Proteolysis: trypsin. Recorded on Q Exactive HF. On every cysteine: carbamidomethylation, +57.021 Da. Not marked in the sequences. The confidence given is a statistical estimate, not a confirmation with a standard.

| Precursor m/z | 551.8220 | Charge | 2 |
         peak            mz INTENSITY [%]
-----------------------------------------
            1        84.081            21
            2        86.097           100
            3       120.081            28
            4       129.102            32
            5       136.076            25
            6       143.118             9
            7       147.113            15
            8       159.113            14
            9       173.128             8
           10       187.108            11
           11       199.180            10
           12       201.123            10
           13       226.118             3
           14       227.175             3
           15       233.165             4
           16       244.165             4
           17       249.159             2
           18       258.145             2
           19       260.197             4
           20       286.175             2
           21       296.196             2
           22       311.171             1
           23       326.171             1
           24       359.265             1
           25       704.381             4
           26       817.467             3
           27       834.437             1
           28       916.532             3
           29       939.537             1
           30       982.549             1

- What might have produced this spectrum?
  1) SVVLTDEVLK | 0.99

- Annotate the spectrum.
  147.113: y1 +K, 260.197: y2 +L, 359.265: y3 +V, 704.381: y6 +TDE, 817.467: y7 +L, 916.532: y8 +V, 187.108: b2 +SV, 286.175: b3 +V, 129.102: y1-H2O, 159.113: a2, 84.081: immonium K-NH3, 86.097: immonium L/I

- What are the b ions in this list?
  b2 and b3.

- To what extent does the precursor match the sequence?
  m/z (calc) = 551.8213; error = +1.2 ppm.

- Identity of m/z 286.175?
  For m/z 286.175, the assignment is b3: the first 3 residues (SVV), charge 1+.

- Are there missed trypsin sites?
  It has none.